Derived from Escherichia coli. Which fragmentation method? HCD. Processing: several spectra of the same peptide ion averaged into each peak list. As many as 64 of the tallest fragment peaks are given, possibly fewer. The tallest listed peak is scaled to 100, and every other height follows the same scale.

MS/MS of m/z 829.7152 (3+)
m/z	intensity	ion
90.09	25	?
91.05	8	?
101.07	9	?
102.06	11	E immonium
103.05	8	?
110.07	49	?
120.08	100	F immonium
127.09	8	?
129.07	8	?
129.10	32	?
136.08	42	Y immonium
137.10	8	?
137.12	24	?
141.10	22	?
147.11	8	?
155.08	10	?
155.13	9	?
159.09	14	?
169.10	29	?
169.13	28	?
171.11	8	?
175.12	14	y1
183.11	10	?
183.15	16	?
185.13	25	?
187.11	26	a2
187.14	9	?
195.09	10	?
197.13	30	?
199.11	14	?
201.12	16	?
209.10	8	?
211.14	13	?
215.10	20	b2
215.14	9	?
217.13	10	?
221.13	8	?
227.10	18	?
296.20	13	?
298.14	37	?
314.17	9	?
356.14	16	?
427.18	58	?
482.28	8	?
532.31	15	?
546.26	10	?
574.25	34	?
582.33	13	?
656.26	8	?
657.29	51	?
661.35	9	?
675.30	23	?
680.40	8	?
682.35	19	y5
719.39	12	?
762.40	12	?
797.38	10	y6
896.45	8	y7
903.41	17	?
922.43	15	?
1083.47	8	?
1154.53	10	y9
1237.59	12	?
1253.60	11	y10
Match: VN[+0.9840]DGPFADFNGVVEEVDYEKSR, 0.80; else VNDGPFADFN[+0.9840]GVVEEVDYEKSR, 0.05
Taxon: Escherichia coli